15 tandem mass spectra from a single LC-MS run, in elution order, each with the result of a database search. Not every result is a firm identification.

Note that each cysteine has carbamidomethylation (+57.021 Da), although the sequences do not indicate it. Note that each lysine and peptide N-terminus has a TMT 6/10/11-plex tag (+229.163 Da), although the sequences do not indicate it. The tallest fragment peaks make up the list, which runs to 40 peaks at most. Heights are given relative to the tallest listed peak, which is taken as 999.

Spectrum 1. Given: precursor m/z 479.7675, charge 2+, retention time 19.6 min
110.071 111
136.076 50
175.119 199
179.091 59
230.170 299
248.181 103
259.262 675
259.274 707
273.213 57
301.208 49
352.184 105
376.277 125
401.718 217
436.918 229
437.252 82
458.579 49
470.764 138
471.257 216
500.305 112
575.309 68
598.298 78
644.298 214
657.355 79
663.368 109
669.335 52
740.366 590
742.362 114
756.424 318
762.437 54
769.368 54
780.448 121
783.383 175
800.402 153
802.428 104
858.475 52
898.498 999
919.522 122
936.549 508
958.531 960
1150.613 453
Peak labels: -
Shortlist: unknown

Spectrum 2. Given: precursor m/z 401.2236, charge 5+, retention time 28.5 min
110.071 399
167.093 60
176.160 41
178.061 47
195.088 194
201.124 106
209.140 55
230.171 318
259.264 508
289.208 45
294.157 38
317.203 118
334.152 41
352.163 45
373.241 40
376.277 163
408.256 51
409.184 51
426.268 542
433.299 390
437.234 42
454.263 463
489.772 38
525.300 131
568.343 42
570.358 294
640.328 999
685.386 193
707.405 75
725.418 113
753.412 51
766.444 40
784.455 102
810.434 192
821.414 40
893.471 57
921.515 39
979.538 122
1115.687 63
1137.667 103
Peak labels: -
Shortlist: no reliable match

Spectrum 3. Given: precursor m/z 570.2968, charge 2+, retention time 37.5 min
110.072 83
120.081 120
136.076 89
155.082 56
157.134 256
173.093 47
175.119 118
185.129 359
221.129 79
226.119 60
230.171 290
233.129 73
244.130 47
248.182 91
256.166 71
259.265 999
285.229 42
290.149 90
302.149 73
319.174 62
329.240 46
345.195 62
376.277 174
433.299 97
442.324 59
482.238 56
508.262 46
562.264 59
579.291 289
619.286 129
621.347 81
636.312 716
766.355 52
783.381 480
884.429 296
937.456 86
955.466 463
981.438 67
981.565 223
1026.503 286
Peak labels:
175.119,y1+
345.195,b1+
508.262,b2+
621.347,b3+
136.076,Y immonium
230.171,tag ion
Shortlist:
1) DYLTENR, probability 0.40

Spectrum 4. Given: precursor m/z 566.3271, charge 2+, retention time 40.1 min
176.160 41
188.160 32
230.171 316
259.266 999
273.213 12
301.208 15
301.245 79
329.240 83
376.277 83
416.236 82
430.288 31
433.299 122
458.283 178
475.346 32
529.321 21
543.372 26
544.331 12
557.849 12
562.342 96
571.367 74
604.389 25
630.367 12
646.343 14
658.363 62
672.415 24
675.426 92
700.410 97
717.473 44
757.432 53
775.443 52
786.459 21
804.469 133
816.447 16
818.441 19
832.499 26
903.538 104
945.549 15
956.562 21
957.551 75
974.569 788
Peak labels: -
Shortlist: no reliable match

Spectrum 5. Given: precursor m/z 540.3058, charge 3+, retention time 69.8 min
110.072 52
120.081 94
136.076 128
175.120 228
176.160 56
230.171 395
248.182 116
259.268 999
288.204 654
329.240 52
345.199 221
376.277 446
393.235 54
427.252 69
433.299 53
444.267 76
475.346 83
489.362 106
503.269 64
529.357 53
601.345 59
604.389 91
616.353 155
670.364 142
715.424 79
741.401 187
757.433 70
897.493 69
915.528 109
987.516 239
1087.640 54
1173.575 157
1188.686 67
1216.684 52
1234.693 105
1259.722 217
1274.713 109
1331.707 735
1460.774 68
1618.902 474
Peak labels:
376.277,y1+
489.362,y2+
345.199,b1+
444.267,b2+
670.364,b4+
741.401,b5+
230.171,tag ion
Shortlist:
1) DVPEAIEM[Oxidation]IK, probability 0.75

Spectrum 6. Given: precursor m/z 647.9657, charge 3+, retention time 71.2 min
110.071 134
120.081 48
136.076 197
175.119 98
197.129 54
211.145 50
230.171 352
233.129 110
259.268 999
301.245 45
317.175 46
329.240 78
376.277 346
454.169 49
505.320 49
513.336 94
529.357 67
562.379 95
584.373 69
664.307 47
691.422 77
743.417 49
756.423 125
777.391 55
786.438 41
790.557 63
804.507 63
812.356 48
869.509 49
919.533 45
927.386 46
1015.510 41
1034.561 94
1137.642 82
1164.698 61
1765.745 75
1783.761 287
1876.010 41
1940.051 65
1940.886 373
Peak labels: -
Shortlist: not identified

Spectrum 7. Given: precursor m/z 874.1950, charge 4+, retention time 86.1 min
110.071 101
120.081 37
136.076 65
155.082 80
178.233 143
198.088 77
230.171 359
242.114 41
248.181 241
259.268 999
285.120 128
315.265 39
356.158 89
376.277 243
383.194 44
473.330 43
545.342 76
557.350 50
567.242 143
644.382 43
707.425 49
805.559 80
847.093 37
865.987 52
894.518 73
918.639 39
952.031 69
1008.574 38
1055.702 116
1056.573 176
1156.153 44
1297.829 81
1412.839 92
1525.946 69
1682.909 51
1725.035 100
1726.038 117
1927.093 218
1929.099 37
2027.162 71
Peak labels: -
Shortlist: none found

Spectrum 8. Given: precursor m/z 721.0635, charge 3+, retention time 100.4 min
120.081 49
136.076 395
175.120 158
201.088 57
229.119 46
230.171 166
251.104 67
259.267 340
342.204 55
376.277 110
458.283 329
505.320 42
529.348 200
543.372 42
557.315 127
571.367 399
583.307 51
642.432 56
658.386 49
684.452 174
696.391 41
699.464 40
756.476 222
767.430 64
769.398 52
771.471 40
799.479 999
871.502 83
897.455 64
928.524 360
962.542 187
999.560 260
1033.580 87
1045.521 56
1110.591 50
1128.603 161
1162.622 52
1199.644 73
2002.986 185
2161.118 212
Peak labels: -
Shortlist: no peptide assigned

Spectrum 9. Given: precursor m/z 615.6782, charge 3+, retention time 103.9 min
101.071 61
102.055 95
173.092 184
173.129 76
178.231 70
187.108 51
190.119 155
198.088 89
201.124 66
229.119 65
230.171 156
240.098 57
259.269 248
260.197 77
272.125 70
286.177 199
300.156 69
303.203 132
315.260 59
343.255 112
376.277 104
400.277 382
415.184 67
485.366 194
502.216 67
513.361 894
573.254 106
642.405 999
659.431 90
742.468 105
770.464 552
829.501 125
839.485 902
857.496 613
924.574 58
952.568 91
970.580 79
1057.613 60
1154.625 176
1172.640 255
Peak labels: -
Shortlist: unknown

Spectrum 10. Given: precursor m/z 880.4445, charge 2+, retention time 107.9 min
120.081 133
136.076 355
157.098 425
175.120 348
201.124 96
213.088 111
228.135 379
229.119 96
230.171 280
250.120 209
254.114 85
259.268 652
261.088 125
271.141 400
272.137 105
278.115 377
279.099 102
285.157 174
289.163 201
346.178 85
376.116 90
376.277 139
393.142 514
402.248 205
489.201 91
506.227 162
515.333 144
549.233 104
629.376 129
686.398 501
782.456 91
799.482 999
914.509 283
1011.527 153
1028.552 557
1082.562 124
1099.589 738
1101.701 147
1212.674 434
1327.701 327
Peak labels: -
Shortlist: unidentified

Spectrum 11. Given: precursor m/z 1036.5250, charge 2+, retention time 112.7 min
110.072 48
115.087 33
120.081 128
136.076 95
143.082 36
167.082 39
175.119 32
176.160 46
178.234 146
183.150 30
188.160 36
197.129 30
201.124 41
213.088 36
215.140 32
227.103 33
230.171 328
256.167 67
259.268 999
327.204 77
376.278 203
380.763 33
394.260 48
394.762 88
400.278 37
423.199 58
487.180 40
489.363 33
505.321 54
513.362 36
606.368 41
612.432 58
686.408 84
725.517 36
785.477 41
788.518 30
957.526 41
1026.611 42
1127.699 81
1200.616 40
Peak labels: -
Shortlist: unassigned

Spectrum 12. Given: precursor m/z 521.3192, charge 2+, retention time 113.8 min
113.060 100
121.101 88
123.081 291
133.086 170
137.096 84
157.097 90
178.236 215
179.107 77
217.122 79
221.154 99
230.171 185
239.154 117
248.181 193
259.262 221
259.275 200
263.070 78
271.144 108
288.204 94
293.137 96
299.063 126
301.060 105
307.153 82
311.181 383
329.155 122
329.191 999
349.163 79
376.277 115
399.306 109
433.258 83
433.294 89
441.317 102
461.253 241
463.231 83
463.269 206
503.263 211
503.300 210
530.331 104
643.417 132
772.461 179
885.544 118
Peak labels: -
Shortlist: unidentified

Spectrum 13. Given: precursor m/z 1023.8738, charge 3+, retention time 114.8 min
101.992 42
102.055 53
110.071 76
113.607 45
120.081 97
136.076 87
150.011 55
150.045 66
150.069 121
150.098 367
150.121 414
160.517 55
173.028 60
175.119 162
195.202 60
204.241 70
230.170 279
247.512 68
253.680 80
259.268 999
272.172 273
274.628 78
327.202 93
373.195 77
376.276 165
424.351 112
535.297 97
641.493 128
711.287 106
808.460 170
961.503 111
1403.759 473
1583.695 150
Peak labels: -
Shortlist: none found

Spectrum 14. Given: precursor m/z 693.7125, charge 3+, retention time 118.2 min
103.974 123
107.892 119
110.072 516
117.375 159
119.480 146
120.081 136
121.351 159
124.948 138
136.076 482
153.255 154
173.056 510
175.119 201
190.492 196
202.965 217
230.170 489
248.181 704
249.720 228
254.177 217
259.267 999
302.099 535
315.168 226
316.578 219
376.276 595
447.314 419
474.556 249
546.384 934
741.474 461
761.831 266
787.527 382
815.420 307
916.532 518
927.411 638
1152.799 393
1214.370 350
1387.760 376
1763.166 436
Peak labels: -
Shortlist: unassigned

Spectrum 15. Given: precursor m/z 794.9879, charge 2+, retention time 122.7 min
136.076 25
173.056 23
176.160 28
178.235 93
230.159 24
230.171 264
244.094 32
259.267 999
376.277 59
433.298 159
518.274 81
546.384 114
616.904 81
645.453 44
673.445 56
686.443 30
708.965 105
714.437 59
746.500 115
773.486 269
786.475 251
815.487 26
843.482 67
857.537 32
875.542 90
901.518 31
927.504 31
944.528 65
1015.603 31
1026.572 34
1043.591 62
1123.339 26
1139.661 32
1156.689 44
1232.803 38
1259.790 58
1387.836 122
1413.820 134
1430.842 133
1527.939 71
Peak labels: -
Shortlist: none found

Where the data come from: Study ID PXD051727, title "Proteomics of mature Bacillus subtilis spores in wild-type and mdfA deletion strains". The sample was sourced from Bacillus subtilis PY79. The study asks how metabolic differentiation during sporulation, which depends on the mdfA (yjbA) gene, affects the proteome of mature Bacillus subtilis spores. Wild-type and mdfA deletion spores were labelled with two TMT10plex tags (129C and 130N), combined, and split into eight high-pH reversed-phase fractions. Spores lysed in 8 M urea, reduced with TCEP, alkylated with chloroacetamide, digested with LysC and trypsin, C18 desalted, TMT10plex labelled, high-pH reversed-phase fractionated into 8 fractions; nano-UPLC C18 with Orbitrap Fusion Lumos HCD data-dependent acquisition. Experimental condition: strain: PY79; material: mature spores; extract: high pH reversed-phase peptide fraction; fraction: 3. Digested with trypsin.